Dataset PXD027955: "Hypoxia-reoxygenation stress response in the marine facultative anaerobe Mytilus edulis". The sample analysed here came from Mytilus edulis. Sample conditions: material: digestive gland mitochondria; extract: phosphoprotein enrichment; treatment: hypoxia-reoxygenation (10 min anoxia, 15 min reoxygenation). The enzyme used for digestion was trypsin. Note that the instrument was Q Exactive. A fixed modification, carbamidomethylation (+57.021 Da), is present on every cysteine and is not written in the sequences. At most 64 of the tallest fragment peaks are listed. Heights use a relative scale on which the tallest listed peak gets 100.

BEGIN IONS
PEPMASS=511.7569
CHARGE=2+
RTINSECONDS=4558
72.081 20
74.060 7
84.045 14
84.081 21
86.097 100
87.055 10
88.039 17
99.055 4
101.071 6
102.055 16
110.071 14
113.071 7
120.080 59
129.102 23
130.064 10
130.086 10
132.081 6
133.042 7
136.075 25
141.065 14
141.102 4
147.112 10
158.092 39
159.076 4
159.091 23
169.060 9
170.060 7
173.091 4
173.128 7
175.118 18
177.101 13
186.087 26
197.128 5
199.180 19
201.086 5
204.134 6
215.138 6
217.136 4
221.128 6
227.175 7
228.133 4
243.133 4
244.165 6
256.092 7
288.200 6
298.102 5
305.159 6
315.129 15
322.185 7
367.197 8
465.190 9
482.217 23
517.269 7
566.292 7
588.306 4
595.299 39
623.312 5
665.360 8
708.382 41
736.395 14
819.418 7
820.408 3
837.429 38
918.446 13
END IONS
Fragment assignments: 175.118 is y1 | 322.185 is y2 | 482.217 is y3 | 595.299 is y4 | 708.382 is y5 | 837.429 is y6 | 186.087 is b2 | 315.129 is b3 | 305.159 is y2-NH3 | 465.190 is y3-NH3 | 819.418 is y6-H2O | 169.060 is b2-NH3 | 298.102 is b3-NH3 | 87.055 is a1 | 158.092 is a2 | 173.091 is internal AE-CO | 199.180 is internal IL-CO | 201.086 is internal AE | 215.138 is internal EI-CO | 227.175 is internal IL | 243.133 is internal EI | 84.045 is imm. E-H2O | 86.097 is imm. L/I | 102.055 is imm. E | 120.080 is imm. F | 133.042 is imm. C(cam)
Putative peptide: NAEILCFR (prob. 0.99)
PTMs: only the fixed ones; Calculated mass: 1021.5015 Da; Precursor error: -2.2 ppm; Matched intensity: 59%; Precursor neutral mass: 1021.499 Da